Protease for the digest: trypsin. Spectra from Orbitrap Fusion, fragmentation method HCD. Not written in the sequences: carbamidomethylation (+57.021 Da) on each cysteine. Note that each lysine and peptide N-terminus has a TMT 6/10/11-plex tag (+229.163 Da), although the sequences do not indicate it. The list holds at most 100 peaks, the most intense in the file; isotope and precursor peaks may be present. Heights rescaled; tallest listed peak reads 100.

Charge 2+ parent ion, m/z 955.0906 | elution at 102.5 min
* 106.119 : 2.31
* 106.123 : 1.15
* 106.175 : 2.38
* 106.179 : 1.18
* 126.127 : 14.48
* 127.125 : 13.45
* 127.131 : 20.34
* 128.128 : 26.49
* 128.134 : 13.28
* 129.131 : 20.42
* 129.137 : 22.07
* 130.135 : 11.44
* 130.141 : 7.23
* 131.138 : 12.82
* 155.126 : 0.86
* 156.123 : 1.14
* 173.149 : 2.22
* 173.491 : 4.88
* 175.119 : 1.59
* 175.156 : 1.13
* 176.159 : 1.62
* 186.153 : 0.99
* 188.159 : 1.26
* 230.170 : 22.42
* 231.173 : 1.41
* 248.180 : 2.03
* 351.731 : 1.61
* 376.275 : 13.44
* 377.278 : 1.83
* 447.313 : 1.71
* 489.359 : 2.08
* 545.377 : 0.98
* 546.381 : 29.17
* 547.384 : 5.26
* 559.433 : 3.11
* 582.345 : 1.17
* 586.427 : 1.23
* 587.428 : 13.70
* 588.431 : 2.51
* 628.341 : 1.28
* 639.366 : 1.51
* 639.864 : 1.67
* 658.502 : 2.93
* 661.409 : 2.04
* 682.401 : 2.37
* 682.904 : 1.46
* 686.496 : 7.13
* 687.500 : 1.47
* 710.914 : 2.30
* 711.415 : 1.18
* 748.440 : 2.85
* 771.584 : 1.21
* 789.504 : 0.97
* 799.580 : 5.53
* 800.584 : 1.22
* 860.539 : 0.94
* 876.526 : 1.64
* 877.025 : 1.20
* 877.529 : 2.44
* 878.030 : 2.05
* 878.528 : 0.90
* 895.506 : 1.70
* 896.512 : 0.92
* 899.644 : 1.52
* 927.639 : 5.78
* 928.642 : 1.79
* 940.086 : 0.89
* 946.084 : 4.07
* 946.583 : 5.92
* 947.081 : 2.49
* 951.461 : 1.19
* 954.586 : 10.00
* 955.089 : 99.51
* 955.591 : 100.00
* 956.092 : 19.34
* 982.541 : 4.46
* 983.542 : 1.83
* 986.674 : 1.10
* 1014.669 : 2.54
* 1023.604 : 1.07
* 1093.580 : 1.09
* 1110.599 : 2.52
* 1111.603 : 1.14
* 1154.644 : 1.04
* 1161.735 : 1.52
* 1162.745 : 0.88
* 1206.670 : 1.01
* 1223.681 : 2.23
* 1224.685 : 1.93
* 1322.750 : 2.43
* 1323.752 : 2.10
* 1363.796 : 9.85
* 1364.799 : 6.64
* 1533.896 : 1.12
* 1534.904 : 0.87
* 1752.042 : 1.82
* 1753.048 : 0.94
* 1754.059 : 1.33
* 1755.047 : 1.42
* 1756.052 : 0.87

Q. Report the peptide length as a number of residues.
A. It contains 11 residues.

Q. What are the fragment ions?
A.
m/z 376.275: y1
m/z 489.359: y2
m/z 546.381: y3
m/z 661.409: y4
m/z 748.440: y5
m/z 895.506: y6
m/z 982.541: y7
m/z 1110.599: y8
m/z 1223.681: y9
m/z 1322.750: y10
m/z 587.428: b1
m/z 686.496: b2
m/z 799.580: b3
m/z 927.639: b4
m/z 1014.669: b5
m/z 1161.735: b6
m/z 1363.796: b8
m/z 682.401: b8++
m/z 710.914: b9++
m/z 1533.896: b10
m/z 1093.580: y8-NH3
m/z 559.433: a1
m/z 658.502: a2
m/z 771.584: a3
m/z 899.644: a4
m/z 986.674: a5
m/z 946.084: precursor-H2O++
m/z 946.583: precursor-NH3++
m/z 955.089: precursor++
m/z 230.170: intact tag
m/z 126.127: reporter
m/z 127.125: reporter
m/z 127.131: reporter
m/z 128.128: reporter
m/z 128.134: reporter
m/z 129.131: reporter
m/z 129.137: reporter
m/z 130.135: reporter
m/z 130.141: reporter
m/z 131.138: reporter
m/z 231.173: intact tag M+1
m/z 377.278: y1 M+1
m/z 547.384: y3 M+1
m/z 588.431: b1 M+1
m/z 682.904: b8++ M+1
m/z 687.500: b2 M+1
m/z 711.415: b9++ M+1
m/z 800.584: b3 M+1
m/z 896.512: y6 M+1
m/z 928.642: b4 M+1
m/z 947.081: precursor-NH3++ M+1
m/z 955.591: precursor++ M+1
m/z 956.092: precursor++ M+2
m/z 983.542: y7 M+1
m/z 1111.603: y8 M+1
m/z 1162.745: b6 M+1
m/z 1224.685: y9 M+1
m/z 1323.752: y10 M+1
m/z 1364.799: b8 M+1
m/z 1534.904: b10 M+1

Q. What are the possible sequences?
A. {"KVLQSFSDGLK": "99%"}

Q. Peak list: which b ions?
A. b1, b2, b3, b4, b5, b6, b8, b9 and b10.